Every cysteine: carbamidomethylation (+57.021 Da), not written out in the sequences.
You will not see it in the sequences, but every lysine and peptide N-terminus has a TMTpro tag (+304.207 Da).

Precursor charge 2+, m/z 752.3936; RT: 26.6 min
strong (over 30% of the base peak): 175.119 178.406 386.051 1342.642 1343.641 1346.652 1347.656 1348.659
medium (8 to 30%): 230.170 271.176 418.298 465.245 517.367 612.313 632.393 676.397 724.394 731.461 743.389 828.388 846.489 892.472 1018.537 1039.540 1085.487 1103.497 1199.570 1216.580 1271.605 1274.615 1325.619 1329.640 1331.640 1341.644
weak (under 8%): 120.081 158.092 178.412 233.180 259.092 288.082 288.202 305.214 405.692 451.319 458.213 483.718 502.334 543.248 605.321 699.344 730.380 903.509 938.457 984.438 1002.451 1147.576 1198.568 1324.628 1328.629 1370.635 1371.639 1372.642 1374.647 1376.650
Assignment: CFSESSTLLR
P(correct): 99%
Calculated monoisotopic mass: 1502.7724 Da | Precursor mass error: +0.2 ppm | Backbone bonds with an ion: 8 of 9
Assigned peaks: 175.119 [y1]; 288.202 [y2]; 502.334 [y4]; 676.397 [y6]; 892.472 [y8]; 1039.540 [y9]; 465.245 [b1]; 612.313 [b2]; 699.344 [b3]; 828.388 [b4]; 1002.451 [b6]; 1103.497 [b7]; 1216.580 [b8]; 158.092 [y1-NH3]; 271.176 [y2-NH3]; 984.438 [b6-H2O]; 1085.487 [b7-H2O]; 1198.568 [b8-H2O]; 743.389 [p-H2O(2+)]; 120.081 [F immonium]; 305.214 [whole tag]

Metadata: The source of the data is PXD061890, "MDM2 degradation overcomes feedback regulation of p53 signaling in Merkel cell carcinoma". The biological material was derived from Homo sapiens. Proteins were subjected to digestion with trypsin. The instrument was Orbitrap Fusion Lumos, and the fragmentation method was HCD.